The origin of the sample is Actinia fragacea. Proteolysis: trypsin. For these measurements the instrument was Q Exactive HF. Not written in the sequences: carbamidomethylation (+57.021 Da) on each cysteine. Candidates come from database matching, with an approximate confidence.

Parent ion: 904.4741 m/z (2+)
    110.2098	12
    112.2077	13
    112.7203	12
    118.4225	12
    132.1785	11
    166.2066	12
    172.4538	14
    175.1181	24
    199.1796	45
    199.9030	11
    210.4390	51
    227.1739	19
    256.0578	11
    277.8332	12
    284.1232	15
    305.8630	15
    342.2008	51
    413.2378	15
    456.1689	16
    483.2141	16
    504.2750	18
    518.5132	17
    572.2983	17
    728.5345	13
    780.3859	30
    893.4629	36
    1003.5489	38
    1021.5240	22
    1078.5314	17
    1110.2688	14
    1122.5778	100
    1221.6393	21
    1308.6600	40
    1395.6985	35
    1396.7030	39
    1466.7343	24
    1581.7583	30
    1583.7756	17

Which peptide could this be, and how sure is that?
LLDASSVTQLFELSER
Confidence in the match: secure, 99%
Other candidates: none close

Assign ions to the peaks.
175.1181 [y1], 504.2750 [y4], 780.3859 [y6], 893.4629 [y7], 1021.5240 [y8], 1122.5778 [y9], 1221.6393 [y10], 1308.6600 [y11], 1395.6985 [y12], 1466.7343 [y13], 1581.7583 [y14], 227.1739 [b2], 342.2008 [b3], 413.2378 [b4], 199.1796 [a2], 1396.7030 [y12 iso1]

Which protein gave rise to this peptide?
Proteasome subunit alpha type (LOC116294897, A0A6P8HSN0, Actinia tenebrosa), residues 60 to 75.

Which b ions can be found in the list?
b2, b3 and b4.

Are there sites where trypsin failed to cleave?
Missed cleavages: none.